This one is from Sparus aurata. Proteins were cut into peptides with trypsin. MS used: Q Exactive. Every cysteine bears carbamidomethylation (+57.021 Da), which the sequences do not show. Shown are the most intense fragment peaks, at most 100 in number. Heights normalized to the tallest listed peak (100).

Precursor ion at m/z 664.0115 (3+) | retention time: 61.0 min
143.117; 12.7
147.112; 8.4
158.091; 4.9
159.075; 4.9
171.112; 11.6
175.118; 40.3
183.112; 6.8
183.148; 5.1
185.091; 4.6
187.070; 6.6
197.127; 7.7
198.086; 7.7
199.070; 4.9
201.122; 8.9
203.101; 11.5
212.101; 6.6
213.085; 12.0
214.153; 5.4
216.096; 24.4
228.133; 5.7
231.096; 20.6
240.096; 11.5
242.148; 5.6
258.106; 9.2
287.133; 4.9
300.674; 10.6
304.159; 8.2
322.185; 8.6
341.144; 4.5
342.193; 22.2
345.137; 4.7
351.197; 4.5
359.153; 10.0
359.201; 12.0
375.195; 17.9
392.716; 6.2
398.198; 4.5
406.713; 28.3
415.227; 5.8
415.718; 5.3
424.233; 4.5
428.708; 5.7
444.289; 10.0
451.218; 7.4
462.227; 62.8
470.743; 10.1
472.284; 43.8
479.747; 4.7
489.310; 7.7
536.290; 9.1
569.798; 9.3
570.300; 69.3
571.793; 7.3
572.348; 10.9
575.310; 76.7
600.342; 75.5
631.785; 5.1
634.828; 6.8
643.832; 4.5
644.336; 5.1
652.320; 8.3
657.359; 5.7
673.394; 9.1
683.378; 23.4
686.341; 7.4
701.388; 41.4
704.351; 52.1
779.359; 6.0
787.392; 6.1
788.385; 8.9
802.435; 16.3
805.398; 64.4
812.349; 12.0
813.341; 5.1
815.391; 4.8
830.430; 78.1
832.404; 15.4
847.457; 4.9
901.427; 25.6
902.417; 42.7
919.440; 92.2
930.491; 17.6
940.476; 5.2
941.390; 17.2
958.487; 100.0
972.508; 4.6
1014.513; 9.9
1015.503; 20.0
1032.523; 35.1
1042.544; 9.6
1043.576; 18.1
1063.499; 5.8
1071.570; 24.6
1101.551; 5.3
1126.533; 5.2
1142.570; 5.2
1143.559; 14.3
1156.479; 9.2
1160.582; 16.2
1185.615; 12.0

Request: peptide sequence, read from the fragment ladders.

With a charge of 3+, the precursor at m/z 664.0115 amounts to 1989.013 Da as a neutral molecule.

With water plus a proton (19.018) as the starting point, the y ladder from the C-terminus reads:
y1 175.118: +156.100 = R
y2 304.159: +129.041 = E
y3 375.195: +71.036 = A
y4 462.227: +87.032 = S
y5 575.310: +113.083 = L/I
y6 704.351: +129.041 = E
y7 805.398: +101.047 = T
y8 919.440: +114.042 = N
y9 1032.523: +113.083 = L/I
y10 1160.582: +128.059 = Q
From the last y ion to the whole peptide (MH+): 829.44 = a gap, left open

b series, read from the N-terminus, beginning at a proton (1.007):
b? 359.201: +358.194 = a gap, left open
b? 472.284: +113.083 = L/I
b? 600.342: +128.058 = Q
b? 701.388: +101.046 = T
b? 830.430: +129.042 = E
b? 958.487: +128.057 = Q
b? 1071.570: +113.083 = L/I
b? 1185.615: +114.045 = N

Combined: [358.194 Da]LQTEQLNTELSAER. These steps give only the mass of each gap. Read L as L or I.

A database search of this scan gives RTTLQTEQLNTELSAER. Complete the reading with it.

358.194 Da is RTT, whose residues add up to 358.196.
The whole peptide comes to 1989.013 Da, against 1989.013 measured.

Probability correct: 99%
Peak labels: b8 958.487, y8 919.440, b7 830.430, y5 575.310, b5 600.342, y7 805.398, y4 462.227, y6 704.351, b4 472.284, y8-NH3 902.417, b6 701.388, y1 175.118, y9 1032.523, b7-H2O++ 406.713, y8-H2O 901.427, b9 1071.570, int. NT 216.096, b6-H2O 683.378, b6-H2O++ 342.193, int. TE 231.096, y9-NH3 1015.503, a9 1043.576, y3 375.195, a8 930.491, a7 802.435, y10 1160.582, y10-NH3 1143.559, int. TE-H2O 213.085, b3 359.201, b10 1185.615, int. EQ-H2O 240.096, int. TT 203.101, a5 572.348, b5++ 300.674, b8-H2O++ 470.743, a4 444.289, int. QTE 359.153, y9-H2O 1014.513, int. EQ 258.106, a6 673.394, b9++ 536.290, int. LS 201.122, y2 304.159, int. NT-H2O 198.086, y6-H2O 686.341, y8-H2O++ 451.218, y10-H2O++ 571.793, b11-H2O++ 634.828, int. LS-H2O 183.112, y7-H2O 787.392, b4-NH3++ 228.133, int. LQ 242.148, int. LQ-CO 214.153, b7++ 415.718, y10-H2O 1142.570, b8-H2O 940.476, b11++ isotope 644.336, int. SA 159.075, y2-NH3 287.133, y1-NH3 158.091, int. NTE 345.137, b8++ 479.747, int. TT-H2O 185.091, b11++ 643.832, int. QTE-H2O 341.144, b6++ 351.197